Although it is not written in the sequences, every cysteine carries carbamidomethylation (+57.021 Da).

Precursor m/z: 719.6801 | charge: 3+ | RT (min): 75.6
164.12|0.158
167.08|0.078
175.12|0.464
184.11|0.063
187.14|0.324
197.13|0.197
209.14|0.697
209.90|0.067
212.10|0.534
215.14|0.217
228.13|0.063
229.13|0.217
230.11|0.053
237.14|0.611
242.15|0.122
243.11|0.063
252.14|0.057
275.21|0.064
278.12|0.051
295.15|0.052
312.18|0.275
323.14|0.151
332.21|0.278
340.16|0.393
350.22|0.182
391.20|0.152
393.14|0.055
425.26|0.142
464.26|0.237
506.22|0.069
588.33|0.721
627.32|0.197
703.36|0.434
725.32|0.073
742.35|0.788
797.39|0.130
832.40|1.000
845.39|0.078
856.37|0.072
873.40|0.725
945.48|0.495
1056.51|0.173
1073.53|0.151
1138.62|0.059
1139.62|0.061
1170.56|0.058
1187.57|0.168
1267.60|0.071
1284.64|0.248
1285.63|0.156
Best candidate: HVINYDMPNQIEDYIHR
Estimated confidence: near certain, 99%
Modified residues: none
Calculated mass: 2156.0109 Da
Error: +3.5 ppm
Explained intensity: 82%
Backbone bonds with an ion: 15 of 16
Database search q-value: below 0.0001
From protein: RNA helicase (BN1205_060670, B9PVZ6)
Protein positions: 446-462
Taxon: Toxoplasma gondii
Precursor neutral mass: 2156.018 Da
Interpreted peaks:
ion	m/z
y1	175.12
PN-CO internal	184.11
a2	209.14
PN internal	212.10
IN internal	228.13
b2	237.14
QI internal	242.15
NQ internal	243.11
NY internal	278.12
y2	312.18
b3-H2O	332.21
PNQ internal	340.16
b3	350.22
INY internal	391.20
NYD internal	393.14
y3	425.26
b4	464.26
INYD internal	506.22
y4	588.33
b5	627.32
y5	703.36
b6-NH3	725.32
b6	742.35
y6	832.40
b7-NH3	856.37
b7	873.40
y7	945.48
y8-NH3	1056.51
y8	1073.53
y9-NH3	1170.56
y9	1187.57
y10-NH3	1267.60
y10	1284.64

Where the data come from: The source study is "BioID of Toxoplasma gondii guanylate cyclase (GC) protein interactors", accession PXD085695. Organism of origin: Toxoplasma gondii RH. The study looks for proteins that interact with the Toxoplasma gondii guanylate cyclase (GC) complex using BioID proximity labeling. Tachyzoites expressing endogenously tagged GC-BirA-3HA and parental untagged tachyzoites were labeled with biotin, and biotinylated proteins were captured on streptavidin beads and identified by LC-MS/MS, with two biological replicates per line. Tachyzoites grown in HFF with 160 µM biotin for 18 h, lysed in RIPA; streptavidin magnetic bead capture, stringent washes, on-bead trypsin digestion; nanoLC-MS/MS on CSH C18 (2 h gradient), Q Exactive HF. Proteolytic enzyme: trypsin.